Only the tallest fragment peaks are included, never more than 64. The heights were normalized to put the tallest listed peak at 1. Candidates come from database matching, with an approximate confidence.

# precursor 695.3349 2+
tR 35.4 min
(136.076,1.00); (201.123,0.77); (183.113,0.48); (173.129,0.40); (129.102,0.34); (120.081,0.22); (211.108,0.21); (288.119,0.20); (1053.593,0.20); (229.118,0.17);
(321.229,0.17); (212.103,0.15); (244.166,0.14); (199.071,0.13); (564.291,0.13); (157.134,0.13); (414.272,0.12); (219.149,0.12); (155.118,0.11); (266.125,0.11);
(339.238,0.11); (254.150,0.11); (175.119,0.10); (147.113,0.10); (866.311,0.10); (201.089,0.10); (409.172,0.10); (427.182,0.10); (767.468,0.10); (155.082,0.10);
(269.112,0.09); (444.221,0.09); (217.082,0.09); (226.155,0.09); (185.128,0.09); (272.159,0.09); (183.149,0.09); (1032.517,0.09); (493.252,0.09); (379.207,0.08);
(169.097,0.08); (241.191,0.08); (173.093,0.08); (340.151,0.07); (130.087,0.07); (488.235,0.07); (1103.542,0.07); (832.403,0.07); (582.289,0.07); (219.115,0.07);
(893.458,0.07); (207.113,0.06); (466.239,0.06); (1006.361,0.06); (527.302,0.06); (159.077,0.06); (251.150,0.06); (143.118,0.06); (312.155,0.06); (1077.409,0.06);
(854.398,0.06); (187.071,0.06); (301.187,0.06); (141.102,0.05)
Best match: EVESIGAHLNAYS, probability 60%
Observed mass: 1388.655 Da
Peak annotations:
Imm-Y: 136.076
a2: 201.123
b2-18: 211.108
b2: 229.118
internal GAH: 266.125
y2: 269.112
y3: 340.151
internal IGAH: 379.207
b4-18: 427.182
y8: 832.403
y10: 1032.517
b11-18: 1103.542

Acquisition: Species sampled: Mus musculus. The sample: material: kidney mitochondrial membranes; genotype: wild type; health: healthy; time: age 4-5 weeks. Protease used: trypsin. The measurements used Q Exactive HF as the mass spectrometer and HCD for fragmentation.